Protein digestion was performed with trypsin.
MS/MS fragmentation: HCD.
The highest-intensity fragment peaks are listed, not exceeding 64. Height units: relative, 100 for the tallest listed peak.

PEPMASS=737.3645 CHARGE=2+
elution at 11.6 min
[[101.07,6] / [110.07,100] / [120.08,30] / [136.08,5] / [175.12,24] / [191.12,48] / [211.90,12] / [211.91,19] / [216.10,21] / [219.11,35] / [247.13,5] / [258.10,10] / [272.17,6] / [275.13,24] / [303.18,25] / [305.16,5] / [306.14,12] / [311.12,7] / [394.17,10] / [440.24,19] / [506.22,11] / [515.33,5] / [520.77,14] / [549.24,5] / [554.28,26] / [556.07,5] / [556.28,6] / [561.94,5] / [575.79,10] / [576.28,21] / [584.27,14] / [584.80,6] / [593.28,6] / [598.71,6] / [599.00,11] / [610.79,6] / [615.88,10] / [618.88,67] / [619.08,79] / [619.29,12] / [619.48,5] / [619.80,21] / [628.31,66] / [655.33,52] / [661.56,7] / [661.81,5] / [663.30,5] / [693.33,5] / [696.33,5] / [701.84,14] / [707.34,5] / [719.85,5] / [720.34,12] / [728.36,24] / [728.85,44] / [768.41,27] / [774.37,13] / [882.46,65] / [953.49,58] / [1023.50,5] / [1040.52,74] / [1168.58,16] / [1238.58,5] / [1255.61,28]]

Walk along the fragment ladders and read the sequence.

The 2+ precursor at m/z 737.3645 corresponds to a neutral mass of 1472.714 Da.

Take water plus a proton (19.018) as the start and read the y series from the C-terminus:
y1 175.12: +156.10 = R
y2 303.18: +128.06 = Q
y3 440.24: +137.06 = H
y4 554.28: +114.04 = N
y5 655.33: +101.05 = T
y6 768.41: +113.08 = L/I
y7 882.46: +114.05 = N
y8 953.49: +71.03 = A
y9 1040.52: +87.03 = S
y10 1168.58: +128.06 = Q
y11 1255.61: +87.03 = S
Going from the last y ion to the whole peptide (MH+): 218.11 = a gap that fits A + F (order open)

b series from the N-terminal end, starting value H+ (1.007):
b2 219.11: +218.10 = a gap that fits A + F (order open)
b3 306.14: +87.03 = S

Partial sequence: <218.10>SQSANLTNHQR. Any L could be I.

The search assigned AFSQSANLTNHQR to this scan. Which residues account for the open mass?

The gap of 218.10 is AF, calculated 218.106.
Peptide mass: 1472.712 Da (calculated).

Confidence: confident, 99%
Peaks accounted for: 101.07 Q immonium | 110.07 H immonium | 120.08 F immonium | 175.12 y1+ | 191.12 a2+ | 216.10 internal-SQ | 219.11 b2+ | 303.18 y2+ | 306.14 b3+ | 440.24 y3+ | 520.77 y9++ | 554.28 y4+ | 575.79 y10-H2O++ | 576.28 y10-NH3++ | 584.80 y10++ | 619.80 y11-NH3++ | 628.31 y11++ | 655.33 y5+ | 693.33 y12-NH3++ | 701.84 y12++ | 728.36 precursor-H2O++ | 728.85 precursor-NH3++ | 768.41 y6+ | 882.46 y7+ | 953.49 y8+ | 1023.50 y9-NH3+ | 1040.52 y9+ | 1168.58 y10+ | 1238.58 y11-NH3+ | 1255.61 y11+